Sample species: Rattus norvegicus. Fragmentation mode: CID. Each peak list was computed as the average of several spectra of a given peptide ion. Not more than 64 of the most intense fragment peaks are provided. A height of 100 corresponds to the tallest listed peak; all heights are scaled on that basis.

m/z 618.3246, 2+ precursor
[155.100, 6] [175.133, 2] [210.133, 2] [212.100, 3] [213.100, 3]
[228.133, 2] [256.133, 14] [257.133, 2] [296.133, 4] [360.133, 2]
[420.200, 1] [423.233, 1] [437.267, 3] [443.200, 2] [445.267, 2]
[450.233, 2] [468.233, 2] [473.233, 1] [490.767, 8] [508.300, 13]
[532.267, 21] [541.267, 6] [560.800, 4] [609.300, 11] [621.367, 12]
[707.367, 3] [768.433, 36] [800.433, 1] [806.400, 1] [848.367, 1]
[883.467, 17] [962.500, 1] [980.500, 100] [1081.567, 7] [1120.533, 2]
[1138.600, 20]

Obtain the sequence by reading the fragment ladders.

At charge 2+, a precursor m/z of 618.3246 gives a neutral mass of 1234.635 Da.

y ladder from the C-terminus, baseline water + proton = 19.018:
y(n) 437.267: +418.249 = a gap, left open
y(n) 508.300: +71.033 = A
y(n) 621.367: +113.067 = L/I
y(n) 768.433: +147.066 = F
y(n) 883.467: +115.034 = D
y(n) 980.500: +97.033 = P
y(n) 1081.567: +101.067 = T
y(n) 1138.600: +57.033 = G
Remainder from the last y ion to MH+: 97.04 = P

That gives PGTPDFLA{418.249}; these steps do not settle the rest. I and L are not distinguished.

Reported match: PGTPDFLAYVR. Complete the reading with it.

418.249: YVR, 418.233 by calculation
Peptide mass: 1234.635 Da (calculated).

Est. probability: 99%
Fragment assignments: 437.267: y3+; 508.300: y4+; 621.367: y5+; 768.433: y6+; 883.467: y7+; 980.500: y8+; 490.767: y8++; 1081.567: y9+; 541.267: y9++; 1138.600: y10+; 256.133: b3+; 962.500: b9+; 532.267: y9-H2O++; 560.800: y10-H2O++; 228.133: a3+; 609.300: precursor-H2O++; 257.133: b3+ isotope